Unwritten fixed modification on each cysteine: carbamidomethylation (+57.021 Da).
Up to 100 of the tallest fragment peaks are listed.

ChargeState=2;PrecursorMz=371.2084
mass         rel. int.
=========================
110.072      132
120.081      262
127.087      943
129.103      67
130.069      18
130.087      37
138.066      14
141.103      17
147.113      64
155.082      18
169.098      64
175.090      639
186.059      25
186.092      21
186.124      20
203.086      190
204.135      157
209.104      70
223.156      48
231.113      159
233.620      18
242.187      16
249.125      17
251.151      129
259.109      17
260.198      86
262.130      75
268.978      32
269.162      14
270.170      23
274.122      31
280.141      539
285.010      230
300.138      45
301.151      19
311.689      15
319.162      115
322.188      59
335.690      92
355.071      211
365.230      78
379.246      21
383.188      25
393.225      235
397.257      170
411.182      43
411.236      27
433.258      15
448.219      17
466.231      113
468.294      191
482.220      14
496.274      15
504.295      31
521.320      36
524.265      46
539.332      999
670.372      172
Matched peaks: 539.332 y5 | 175.090 a2 | 280.141 int AAH | 393.225 int AAHL | 468.294 y4 | 203.086 b2 | 670.372 y6 | 397.257 y3 | 110.072 H immonium | 251.151 int HL | 335.690 y6^2+ | 260.198 y2 | 209.104 int AH | 129.103 y1-H2O | 147.113 y1 | 322.188 int AHL | 223.156 int HL-CO | 411.182 int MAAH | 130.087 y1-NH3 | 274.122 b3 | 270.170 y5^2+ | 379.246 y3-H2O | 242.187 y2-H2O | 482.220 b5
Candidates: {"AMAAHLK": "99%"}
Formula: C32H56N10O8S; Calculated mass: 740.4003 Da; Error: +2.6 ppm; Intensity explained: 58%; Bonds covered: 6 of 6; Source protein: Vitrin (VIT, Q6UXI7); Location: 613-619; Organism: Homo sapiens

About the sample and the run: The analysed material came from Homo sapiens. Peptides were fragmented with HCD.